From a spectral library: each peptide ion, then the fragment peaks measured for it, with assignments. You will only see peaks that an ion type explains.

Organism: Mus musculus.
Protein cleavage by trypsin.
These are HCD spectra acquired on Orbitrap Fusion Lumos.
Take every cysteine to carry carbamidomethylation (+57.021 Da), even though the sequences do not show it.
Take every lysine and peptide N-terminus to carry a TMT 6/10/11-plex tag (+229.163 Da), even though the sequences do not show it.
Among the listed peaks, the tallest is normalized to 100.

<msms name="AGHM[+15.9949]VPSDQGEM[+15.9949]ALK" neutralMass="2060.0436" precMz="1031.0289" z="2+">
<peak_mz>230.170 301.206 358.229 376.276 467.293 489.361 495.288 560.398 578.325 642.323 643.434 677.393 713.397 741.393 829.498 957.558 976.504 999.030 1040.507 1159.617 1256.668 1290.628 1320.668 1355.734</peak_mz>
<y>36 11 15 34 45 14 34 12 55 25 15 58 9 22 13 22 31 66 7 10 100 8 21 15</y>
<ion>"cleaved tag" "b1" "b2" "y1" "a3" "y2" "b3" "y3" "b4-64" "b4" "y4-64" "b5-64" "a5" "b5" "y6-64" "y7-64" "b8-64" "precursor-64(2+)" "b8" "y9-64" "y10-64" "b11-64" "y10" "y11-64"</ion>
</msms>
Match confidence: near certain

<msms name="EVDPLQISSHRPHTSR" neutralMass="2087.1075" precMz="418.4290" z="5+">
<peak_mz>175.119 183.149 211.144 214.155 230.170 235.119 242.150 331.218 339.203 359.213 363.199 377.210 430.286 437.226 445.739 458.281 468.231 489.255 523.766 524.260 532.771 573.308 579.299 589.313 597.310 644.831 653.342 670.361 709.884 736.385 1047.506</peak_mz>
<y>17 17 6 11 28 11 8 28 7 86 9 6 18 5 12 51 5 16 8 8 64 100 6 29 58 13 22 16 13 10 7</y>
<ion>"y1" "PL-28 internal" "PL internal" "LQ-28 internal" "cleaved tag" "PH internal" "LQ internal" "a1" "PLQ internal" "b1" "y3" "y6(2+)" "a2" "y7-17(2+)" "y7(2+)" "b2" "SSHR internal" "y8(2+)" "y9-18(2+)" "y9-17(2+)" "y9(2+)" "b3" "y5-18" "y10(2+)" "y5" "y11-17(2+)" "y11(2+)" "b4" "y12(2+)" "y6-17" "y9-17"</ion>
</msms>
Match confidence: near certain

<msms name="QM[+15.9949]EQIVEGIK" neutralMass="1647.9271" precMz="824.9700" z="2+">
<peak_mz>230.170 330.234 358.229 376.276 546.382 570.310 675.425 698.368 762.365 774.493 811.452 910.521 1039.564 1096.587 1227.716</peak_mz>
<y>100 20 31 57 37 13 22 29 11 25 27 23 26 14 18</y>
<ion>"cleaved tag" "a1" "b1" "y1" "y3" "b3-64" "y4" "b4-64" "b4" "y5" "b5-64" "b6-64" "b7-64" "b8-64" "y9-64"</ion>
</msms>
Match confidence: near certain

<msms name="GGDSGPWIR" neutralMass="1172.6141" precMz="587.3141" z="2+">
<peak_mz>158.092 175.119 230.170 256.145 271.177 284.140 288.203 459.241 546.272 554.309 571.335 575.299 578.309 585.284 603.294 628.357 700.347 715.389 830.416 858.431 886.425 971.513 999.511</peak_mz>
<y>5 37 23 7 8 10 5 45 11 7 6 7 4 4 100 7 10 87 4 50 46 7 4</y>
<ion>"y1-17" "y1" "cleaved tag" "PW-28 internal" "y2-17" "PW internal" "y2" "b3" "b4" "y4-17" "y4" "a5" "precursor-18(2+)" "b5-18" "b5" "y5" "b6" "y6" "y7" "a7" "b7" "a8" "b8"</ion>
</msms>
Match confidence: near certain

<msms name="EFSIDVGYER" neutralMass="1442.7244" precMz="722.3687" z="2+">
<peak_mz>120.080 136.075 175.119 230.170 287.135 331.218 359.212 506.281 593.313 623.315 706.398 738.341 821.425 920.487 938.458 977.515 1085.526</peak_mz>
<y>58 29 53 50 10 21 24 13 27 97 11 10 100 16 14 41 27</y>
<ion>"imm F" "imm Y" "y1" "cleaved tag" "y2-17" "a1" "b1" "b2" "b3" "y5" "b4" "y6" "b5" "b6" "y8" "b7" "y9"</ion>
</msms>
Match confidence: near certain

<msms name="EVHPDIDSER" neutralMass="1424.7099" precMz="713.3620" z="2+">
<peak_mz>158.092 175.119 213.087 230.170 326.171 331.218 359.213 391.194 404.214 430.287 441.198 458.281 489.194 506.221 518.269 567.345 595.340 619.305 704.357 717.305 734.331 807.420 814.357 831.384 968.442 1035.531 1067.511</peak_mz>
<y>7 46 13 32 6 30 89 100 34 29 17 81 7 7 15 39 83 92 10 9 11 45 12 100 38 31 37</y>
<ion>"y1-17" "y1" "PD internal" "cleaved tag" "PDI internal" "a1" "b1" "y3" "b5(2+)" "a2" "PDID internal" "b2" "y4-17" "y4" "b7(2+)" "a3" "b3" "y5" "precursor-18(2+)" "y6-17" "y6" "b5" "y7-17" "y7" "y8" "b7" "y9"</ion>
</msms>
Match confidence: near certain